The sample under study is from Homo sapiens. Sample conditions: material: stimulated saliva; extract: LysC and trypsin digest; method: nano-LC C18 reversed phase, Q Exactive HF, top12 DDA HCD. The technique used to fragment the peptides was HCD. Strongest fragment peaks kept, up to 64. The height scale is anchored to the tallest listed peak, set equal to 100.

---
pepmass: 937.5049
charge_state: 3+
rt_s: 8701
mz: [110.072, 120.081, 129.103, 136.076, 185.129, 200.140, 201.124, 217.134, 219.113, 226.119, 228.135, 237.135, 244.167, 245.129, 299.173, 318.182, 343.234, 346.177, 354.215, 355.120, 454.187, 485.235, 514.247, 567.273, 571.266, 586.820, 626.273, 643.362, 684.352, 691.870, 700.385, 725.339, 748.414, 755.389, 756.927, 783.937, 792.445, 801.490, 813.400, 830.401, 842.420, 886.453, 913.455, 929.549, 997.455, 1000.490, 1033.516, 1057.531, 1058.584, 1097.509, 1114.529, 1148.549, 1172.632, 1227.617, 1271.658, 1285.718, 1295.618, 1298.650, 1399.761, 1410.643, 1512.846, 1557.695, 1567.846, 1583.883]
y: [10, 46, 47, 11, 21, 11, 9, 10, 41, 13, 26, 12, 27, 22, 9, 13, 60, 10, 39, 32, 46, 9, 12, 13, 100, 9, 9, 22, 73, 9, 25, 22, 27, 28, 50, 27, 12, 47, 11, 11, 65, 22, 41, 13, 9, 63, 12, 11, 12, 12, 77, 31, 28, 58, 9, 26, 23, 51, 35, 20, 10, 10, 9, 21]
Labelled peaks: 354.215 [y3+ +HVV]; 514.247 [y4+ +C(cam)]; 571.266 [y5+ +G]; 684.352 [y6+ +I]; 755.389 [y7+ +A]; 842.420 [y8+ +S]; 913.455 [y9+ +A]; 1000.490 [y10+ +S]; 1114.529 [y11+ +N]; 1227.617 [y12+ +L]; 1298.650 [y13+ +A]; 343.234 [b3+ +KLT]; 801.490 [b7+]; 929.549 [b8+ +Q]; 1058.584 [b9+ +E]; 1172.632 [b10+ +N]; 586.820 [b10++]; 1285.718 [b11+ +L]; 643.362 [b11++]; 1399.761 [b12+ +N]; 700.385 [b12++]; 1512.846 [b13+ +L]; 756.927 [b13++]; 1583.883 [b14+ +A]; 792.445 [b14++]; 1097.509 [y11-NH3+]; 691.870 [b12-NH3++]; 748.414 [b13-NH3++]; 783.937 [b14-NH3++]; 185.129 [internal-LA]; 200.140 [internal-NL-CO]; 217.134 [internal-PF-CO]; 228.135 [internal-NL]; 237.135 [internal-HV]; 245.129 [internal-PF]; 299.173 [internal-NLA]; 346.177 [internal-TPF]; 355.120 [internal-GC(cam)H]; 454.187 [internal-GC(cam)HV]; 485.235 [internal-IQEN]; 110.072 [Imm-H]; 120.081 [Imm-F]
Leading candidate: KLTPFTIQENLNLALNSASAIGC(cam)HVV
Confidence: almost certain
Next best: none in contention
PTMs: carbamidomethylation on C23
Protein: Plastin-2 (LCP1, P13796)
Protein positions: 184-209
Protein's organism: Homo sapiens
Precursor neutral mass: 2809.493 Da
Residues whose order the peaks leave open: K1-T3, P4-I7, H24-V26